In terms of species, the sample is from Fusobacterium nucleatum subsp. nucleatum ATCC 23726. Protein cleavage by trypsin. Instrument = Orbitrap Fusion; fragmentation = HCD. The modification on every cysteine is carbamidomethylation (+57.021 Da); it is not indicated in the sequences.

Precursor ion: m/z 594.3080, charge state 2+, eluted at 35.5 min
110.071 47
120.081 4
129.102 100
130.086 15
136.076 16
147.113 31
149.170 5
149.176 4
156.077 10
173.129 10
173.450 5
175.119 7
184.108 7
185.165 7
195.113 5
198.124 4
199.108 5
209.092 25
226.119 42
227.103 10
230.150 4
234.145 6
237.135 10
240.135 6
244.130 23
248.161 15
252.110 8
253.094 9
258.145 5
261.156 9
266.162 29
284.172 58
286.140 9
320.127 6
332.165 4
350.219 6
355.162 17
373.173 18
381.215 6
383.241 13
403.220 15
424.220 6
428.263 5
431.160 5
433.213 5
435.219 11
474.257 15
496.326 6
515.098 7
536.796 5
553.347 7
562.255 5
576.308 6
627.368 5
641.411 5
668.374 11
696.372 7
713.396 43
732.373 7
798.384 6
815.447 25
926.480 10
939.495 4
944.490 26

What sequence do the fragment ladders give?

A precursor at m/z 594.3080 with charge 2+ means a neutral mass of 1186.601 Da.

y-ion ladder, read starting at the C-terminus, from H2O plus a proton (19.018):
y1 147.113: +128.095 = K
y2 284.172: +137.059 = H
y3 383.241: +99.069 = V
y4 496.326: +113.085 = L/I
y5 627.368: +131.042 = M
y7 815.447: +188.079 = a gap (could be G + M, or S + T, in either order)
y8 944.490: +129.043 = E
The whole peptide (MH+) lies 243.12 above the last y ion, matching a gap (could be D + K, or G + W, or R + S, in either order)

b ions: N-terminus first, starting mass one proton (1.007):
b2 244.130: +243.123 = a gap (could be D + K, or R + S, in either order)
b3 373.173: +129.043 = E

These singly charged ions give only part of the sequence: [243.123 Da]E[188.079 Da]MLVHK. Mass does not tell L from I, so L stands for either.

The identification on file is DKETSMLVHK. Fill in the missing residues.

243.123: DK, 243.122 by calculation
188.079: TS, 188.080 by calculation
Peptide mass: 1186.602 Da (calculated).

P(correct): 99%
What each peak is:
147.113,y1
284.172,y2
383.241,y3
496.326,y4
627.368,y5
815.447,y7
944.490,y8
536.796,y9²⁺
244.130,b2
373.173,b3
129.102,y1-H2O
130.086,y1-NH3
266.162,y2-H2O
926.480,y8-H2O
226.119,b2-H2O
227.103,b2-NH3
355.162,b3-H2O
230.150,int. KE-CO
237.135,int. VH
240.135,int. KE-H2O
258.145,int. KE
320.127,int. TSM
332.165,int. SML
350.219,int. LVH
433.213,int. TSML
110.071,immonium H